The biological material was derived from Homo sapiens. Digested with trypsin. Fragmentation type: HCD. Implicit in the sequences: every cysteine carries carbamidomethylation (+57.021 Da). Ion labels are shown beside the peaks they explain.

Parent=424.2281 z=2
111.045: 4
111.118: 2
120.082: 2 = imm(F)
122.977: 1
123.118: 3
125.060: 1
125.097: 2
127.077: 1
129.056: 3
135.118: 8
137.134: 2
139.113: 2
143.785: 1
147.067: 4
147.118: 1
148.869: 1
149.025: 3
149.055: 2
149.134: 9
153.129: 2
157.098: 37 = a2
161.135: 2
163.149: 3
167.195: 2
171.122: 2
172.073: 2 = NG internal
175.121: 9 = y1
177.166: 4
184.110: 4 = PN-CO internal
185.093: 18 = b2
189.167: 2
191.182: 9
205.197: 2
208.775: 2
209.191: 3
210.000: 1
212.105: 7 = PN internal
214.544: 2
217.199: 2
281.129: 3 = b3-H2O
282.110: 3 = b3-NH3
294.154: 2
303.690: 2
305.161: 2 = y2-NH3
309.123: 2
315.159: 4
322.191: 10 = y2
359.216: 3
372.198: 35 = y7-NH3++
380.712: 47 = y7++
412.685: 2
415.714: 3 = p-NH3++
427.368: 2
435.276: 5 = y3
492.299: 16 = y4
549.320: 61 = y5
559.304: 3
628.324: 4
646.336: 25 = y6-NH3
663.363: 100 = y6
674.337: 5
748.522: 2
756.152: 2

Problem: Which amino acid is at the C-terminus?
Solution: That is arginine (R).

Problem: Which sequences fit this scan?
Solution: {"SPNGGLFR": "high"}